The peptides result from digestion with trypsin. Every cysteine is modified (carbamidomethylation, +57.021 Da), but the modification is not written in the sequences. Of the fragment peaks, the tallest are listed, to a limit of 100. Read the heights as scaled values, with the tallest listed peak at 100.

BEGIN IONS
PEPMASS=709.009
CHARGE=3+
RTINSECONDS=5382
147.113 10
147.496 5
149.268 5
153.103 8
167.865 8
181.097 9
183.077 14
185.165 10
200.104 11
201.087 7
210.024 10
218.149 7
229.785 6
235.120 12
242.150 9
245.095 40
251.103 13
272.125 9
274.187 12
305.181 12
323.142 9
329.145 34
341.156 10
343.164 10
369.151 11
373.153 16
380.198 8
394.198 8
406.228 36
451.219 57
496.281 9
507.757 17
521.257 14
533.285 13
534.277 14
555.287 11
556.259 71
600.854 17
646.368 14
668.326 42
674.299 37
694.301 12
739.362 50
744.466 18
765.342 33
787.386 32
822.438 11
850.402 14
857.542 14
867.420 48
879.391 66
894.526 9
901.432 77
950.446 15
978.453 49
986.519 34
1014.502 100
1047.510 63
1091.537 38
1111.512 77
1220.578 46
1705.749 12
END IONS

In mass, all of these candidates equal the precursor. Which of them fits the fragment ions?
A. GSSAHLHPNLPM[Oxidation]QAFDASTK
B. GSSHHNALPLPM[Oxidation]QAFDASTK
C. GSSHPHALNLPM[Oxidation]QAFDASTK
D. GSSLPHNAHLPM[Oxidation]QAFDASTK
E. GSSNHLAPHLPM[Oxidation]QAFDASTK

GSSHPHALNLPM[Oxidation]QAFDASTK, candidate C. In terms of matched b and y ions, the counts are 14 for A, 13 for B, 16 for C, 12 for D and 12 for E.

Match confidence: 99%
Fragment ions:
  147.11 y1
  200.10 internal-QA
  235.12 internal-HP
  245.10 internal-PM[Oxidation]
  341.16 a4
  369.15 b4
  373.15 internal-PM[Oxidation]Q
  394.20 b8^2
  406.23 y4
  451.22 b9^2
  507.76 b10^2
  521.26 y5
  533.29 internal-PHALN
  556.26 y10^2
  646.37 internal-PHALNL
  668.33 y6
  674.30 b7
  739.36 y7
  787.39 b8
  850.40 y8-NH3
  867.42 y8
  901.43 b9
  986.52 a10
  1014.50 b10
  1047.51 y10-CH4SO
  1111.51 y10